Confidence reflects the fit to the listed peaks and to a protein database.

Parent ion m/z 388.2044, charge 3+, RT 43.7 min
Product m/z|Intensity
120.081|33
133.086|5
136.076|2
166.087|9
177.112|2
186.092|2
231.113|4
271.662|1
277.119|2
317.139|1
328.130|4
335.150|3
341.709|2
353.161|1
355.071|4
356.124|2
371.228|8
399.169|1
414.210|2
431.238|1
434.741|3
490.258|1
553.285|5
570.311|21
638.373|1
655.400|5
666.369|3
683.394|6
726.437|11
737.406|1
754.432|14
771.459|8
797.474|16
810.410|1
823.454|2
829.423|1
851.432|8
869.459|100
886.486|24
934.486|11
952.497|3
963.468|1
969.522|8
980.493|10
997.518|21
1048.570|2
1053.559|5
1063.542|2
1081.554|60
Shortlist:
1. REAGRIADQF | confident
Modified residues: none; Molecular formula: C49H79N17O16; Monoisotopic mass: 1161.5891 Da; Intensity explained: 57%; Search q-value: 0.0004; Protein: Lysine-specific histone demethylase 1A (KDM1A, O60341); Location: 820-829; Neutral mass: 1161.591 Da
Assignments: 166.09 (y1) | 414.21 (b4) | 570.31 (b5) | 683.39 (b6) | 754.43 (b7) | 869.46 (b8) | 997.52 (b9) | 277.12 (y2-NH3) | 553.29 (b5-NH3) | 666.37 (b6-NH3) | 737.41 (b7-NH3) | 980.49 (b9-NH3) | 490.26 (b9-H2O 2+) | 655.40 (a6) | 726.44 (a7) | 969.52 (a9) | 120.08 (immonium F)

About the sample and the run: Sample origin: Homo sapiens. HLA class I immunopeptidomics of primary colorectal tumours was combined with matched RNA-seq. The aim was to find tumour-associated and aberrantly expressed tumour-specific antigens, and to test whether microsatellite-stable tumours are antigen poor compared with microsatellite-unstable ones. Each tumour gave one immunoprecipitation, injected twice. Measurement was carried out with no protease digestion. Acquisition was done on Orbitrap Ascend.